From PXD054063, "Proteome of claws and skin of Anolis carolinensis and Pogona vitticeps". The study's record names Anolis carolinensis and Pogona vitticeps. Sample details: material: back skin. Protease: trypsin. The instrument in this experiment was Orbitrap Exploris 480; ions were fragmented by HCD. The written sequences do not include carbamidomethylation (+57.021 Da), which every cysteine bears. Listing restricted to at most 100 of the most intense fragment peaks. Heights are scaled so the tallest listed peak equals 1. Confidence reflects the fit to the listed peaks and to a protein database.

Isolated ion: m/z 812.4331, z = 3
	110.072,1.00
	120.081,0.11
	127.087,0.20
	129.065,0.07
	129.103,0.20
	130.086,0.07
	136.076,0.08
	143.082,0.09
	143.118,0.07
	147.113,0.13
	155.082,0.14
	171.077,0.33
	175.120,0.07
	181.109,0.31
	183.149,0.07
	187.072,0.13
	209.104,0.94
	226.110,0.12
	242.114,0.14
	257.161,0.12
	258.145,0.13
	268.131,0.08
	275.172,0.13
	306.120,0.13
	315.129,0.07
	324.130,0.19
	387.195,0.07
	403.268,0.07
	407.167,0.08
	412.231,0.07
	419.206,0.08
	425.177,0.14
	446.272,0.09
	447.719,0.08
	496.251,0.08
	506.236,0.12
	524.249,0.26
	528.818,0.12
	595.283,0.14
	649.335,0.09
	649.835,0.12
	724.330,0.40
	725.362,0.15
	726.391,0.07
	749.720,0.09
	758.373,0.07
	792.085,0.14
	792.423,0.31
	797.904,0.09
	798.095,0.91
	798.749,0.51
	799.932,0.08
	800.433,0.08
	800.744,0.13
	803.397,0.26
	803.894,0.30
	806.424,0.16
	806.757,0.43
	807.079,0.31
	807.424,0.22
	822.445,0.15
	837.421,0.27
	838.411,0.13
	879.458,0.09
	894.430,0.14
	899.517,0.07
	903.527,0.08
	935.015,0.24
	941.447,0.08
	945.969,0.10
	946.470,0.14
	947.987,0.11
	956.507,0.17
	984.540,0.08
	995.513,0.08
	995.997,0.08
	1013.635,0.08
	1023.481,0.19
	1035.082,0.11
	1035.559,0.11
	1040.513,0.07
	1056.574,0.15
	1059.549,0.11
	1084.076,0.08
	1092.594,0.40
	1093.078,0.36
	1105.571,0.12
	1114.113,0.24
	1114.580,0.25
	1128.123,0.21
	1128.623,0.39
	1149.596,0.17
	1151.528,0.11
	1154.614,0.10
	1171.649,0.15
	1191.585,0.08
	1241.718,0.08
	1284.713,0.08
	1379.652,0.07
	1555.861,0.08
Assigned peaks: y1 +K 147.113, y2 +Q 275.172, y3 +K[Carbamyl] 446.272, y8++ 528.818, y9 +D 1171.649, y10 +I 1284.713, y13++ +GEQ 799.932, y16++ +AEL 956.507, y18++ +TV 1056.574, y20++ +AD 1149.596, b2 +HA 209.104, b3 +D 324.130, b4 +T 425.177, b5 +V 524.249, b6 +A 595.283, b7 +E 724.330, b8 +L 837.421, b8++ 419.206, b9 +G 894.430, b9++ 447.719, b10 +E 1023.481, b11 +Q 1151.528, b13 +ID 1379.652, b15++ +NL 803.894, b17++ +QR 945.969, b18++ +V 995.513, y1-H2O 129.103, y1-NH3 130.086, y2-H2O 257.161, y2-NH3 258.145, y9-NH3 1154.614, y16-NH3++ 947.987, y19-NH3++ 1105.571, b3-H2O 306.120, b4-H2O 407.167, b5-H2O 506.236, a2 181.109, a5 496.251, p-H2O+++ 806.424, p-NH3+++ 806.757, int. AD 187.072, int. GEQ 315.129, immonium H 110.072, y13++ isotope 800.433, b17++ isotope 946.470
Likeliest peptide: HADTVAELGEQIDNLQRVK[Carbamyl]QK
Match confidence: 85%
Other possibilities: none
Chemical formula: C102H171N33O36 | Intensity explained: 48%